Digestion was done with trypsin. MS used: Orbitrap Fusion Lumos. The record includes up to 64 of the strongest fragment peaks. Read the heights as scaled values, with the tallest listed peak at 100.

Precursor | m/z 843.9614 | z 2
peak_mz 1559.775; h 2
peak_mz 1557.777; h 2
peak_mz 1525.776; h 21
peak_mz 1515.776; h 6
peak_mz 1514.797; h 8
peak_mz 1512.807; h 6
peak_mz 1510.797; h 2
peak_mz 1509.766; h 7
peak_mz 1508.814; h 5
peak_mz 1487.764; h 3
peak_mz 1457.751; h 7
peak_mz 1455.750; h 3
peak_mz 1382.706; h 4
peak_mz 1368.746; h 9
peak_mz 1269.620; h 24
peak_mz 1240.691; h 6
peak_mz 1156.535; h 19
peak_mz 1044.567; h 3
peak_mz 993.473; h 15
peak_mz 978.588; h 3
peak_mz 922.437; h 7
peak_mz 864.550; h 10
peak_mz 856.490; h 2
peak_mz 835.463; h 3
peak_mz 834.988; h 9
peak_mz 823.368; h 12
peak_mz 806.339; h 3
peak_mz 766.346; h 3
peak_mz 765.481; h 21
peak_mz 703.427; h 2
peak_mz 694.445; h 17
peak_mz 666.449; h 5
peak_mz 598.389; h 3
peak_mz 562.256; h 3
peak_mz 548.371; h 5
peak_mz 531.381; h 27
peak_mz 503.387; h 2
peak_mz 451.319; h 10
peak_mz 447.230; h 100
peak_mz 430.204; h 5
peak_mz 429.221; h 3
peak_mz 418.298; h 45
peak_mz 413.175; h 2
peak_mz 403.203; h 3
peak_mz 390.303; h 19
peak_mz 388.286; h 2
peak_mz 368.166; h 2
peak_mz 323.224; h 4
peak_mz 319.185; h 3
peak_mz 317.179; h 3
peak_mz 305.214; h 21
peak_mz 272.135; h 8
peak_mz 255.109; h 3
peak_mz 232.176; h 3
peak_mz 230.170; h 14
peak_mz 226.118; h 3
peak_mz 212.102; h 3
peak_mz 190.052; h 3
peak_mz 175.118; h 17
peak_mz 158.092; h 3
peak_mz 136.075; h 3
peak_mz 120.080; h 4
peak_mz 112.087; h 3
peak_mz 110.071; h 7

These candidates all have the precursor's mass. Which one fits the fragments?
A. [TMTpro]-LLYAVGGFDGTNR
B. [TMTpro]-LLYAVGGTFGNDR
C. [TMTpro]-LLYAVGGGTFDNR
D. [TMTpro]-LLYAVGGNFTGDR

The answer is A. b and y ions with a match: 17 for A, 14 for B, 14 for C and 14 for D.

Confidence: 99%
Peak assignments: 447.230 y_4, 418.298 b_1, 531.381 b_2, 1269.620 y_12, 765.481 b_4, 305.214 intact tag, 390.303 a_1, 1156.535 y_11, 694.445 b_3, 175.118 y_1, 993.473 y_10, 823.368 y_8, 864.550 b_5, 272.135 y_2-NH3, 922.437 y_9, 1240.691 b_9, 1512.807 b_12, 430.204 y_4-NH3, 666.449 a_3, 120.080 imm. F, 806.339 y_8-NH3, 112.087 imm. R-NH3, 562.256 y_5, 766.346 y_7, 136.075 imm. Y, 429.221 y_4-H2O, 978.588 b_7, 158.092 y_1-NH3, 503.387 a_2